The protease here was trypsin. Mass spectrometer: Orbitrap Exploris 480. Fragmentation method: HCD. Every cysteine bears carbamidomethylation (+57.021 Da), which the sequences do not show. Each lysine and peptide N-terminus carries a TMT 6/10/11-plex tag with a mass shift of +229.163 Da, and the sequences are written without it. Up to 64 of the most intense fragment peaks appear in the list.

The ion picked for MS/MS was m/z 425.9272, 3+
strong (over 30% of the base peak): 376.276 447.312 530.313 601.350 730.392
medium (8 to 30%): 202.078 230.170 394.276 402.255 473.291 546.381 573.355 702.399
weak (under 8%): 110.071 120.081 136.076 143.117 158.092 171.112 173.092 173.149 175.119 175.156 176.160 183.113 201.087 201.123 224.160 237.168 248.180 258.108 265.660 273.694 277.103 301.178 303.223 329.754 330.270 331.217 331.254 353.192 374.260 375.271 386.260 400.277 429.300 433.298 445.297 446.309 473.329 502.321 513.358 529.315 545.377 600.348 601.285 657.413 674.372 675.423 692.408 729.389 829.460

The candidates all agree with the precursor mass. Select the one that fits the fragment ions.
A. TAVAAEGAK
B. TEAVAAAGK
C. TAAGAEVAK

C, that is, TAAGAEVAK.

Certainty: confident, 99%
Annotation: int. VA-CO (143.117), int. VA (171.112), int. AE-CO (173.092), int. AE (201.087), y2²⁺ (224.160), tag ion (230.170), int. GAE (258.108), y3²⁺ (273.694), a1 (303.223), b1 (331.217), a2 (374.260), y1 (376.276), b2 (402.255), y2-H2O (429.300), a3 (445.297), y2 (447.312), b3 (473.291), a4 (502.321), b4 (530.313), y3 (546.381), a5 (573.355), b5 (601.350), y4-H2O (657.413), y4 (675.423), a6 (702.399), b6 (730.392), b7 (829.460)